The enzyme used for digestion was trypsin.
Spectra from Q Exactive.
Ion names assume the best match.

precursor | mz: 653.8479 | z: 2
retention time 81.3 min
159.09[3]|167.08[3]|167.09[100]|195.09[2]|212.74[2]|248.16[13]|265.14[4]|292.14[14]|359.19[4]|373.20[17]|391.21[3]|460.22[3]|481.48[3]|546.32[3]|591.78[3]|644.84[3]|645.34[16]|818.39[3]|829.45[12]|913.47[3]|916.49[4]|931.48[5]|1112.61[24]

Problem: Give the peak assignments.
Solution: y2 = 248.16, y5 = 546.32, y7 = 829.45, y8 = 916.49, y10 = 1112.61, b2 = 292.14, b3 = 391.21, b7 = 818.39, b8 = 931.48, y3-NH3 = 359.19, b3-H2O = 373.20, b4-H2O = 460.22, b8-H2O = 913.47, a1 = 167.09, prec-H2O^2 = 644.84, prec-NH3^2 = 645.34, Imm-W = 159.09

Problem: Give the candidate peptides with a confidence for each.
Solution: H(+57.02)PVSPWGLQTK (very likely, 85%); else (+57.02)-HPVSPWGLQTK (long shot, 5%)
Positional isomers that this scan does not fully resolve.

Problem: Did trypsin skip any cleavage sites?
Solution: None present.

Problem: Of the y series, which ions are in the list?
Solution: y2, y5, y7, y8 and y10.

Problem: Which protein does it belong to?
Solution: Large ribosomal subunit protein uL2 (rplB, Q9HWD8), residues 244 to 254.